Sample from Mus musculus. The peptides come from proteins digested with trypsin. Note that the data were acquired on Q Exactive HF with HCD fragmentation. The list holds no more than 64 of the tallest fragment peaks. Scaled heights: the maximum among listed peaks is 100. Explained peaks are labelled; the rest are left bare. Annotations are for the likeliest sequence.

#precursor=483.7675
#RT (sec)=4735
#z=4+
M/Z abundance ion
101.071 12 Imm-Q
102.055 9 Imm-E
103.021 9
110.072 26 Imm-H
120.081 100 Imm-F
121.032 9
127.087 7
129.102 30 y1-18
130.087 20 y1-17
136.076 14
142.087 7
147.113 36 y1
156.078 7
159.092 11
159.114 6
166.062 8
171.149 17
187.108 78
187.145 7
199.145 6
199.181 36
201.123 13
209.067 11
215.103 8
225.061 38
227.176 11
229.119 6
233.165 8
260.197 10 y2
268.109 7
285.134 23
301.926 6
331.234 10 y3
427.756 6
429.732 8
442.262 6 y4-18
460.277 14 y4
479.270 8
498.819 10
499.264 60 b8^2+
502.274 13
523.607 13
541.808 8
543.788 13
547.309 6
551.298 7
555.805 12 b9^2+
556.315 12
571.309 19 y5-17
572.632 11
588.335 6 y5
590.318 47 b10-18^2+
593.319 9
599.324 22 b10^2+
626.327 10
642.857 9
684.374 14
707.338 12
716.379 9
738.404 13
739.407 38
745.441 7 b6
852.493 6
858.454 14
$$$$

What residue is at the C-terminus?
K, lysine.

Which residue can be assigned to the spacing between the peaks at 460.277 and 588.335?
A difference of 128.058 is observed; it matches glutamine (Q), residue mass 128.059.

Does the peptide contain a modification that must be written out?
No, nothing to report.

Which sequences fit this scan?
FRLLSQHDISFQEALK (0.90)

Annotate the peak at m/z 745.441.
The peak at m/z 745.441 is assigned to b6, which represents the first 6 residues (FRLLSQ), charge 1+.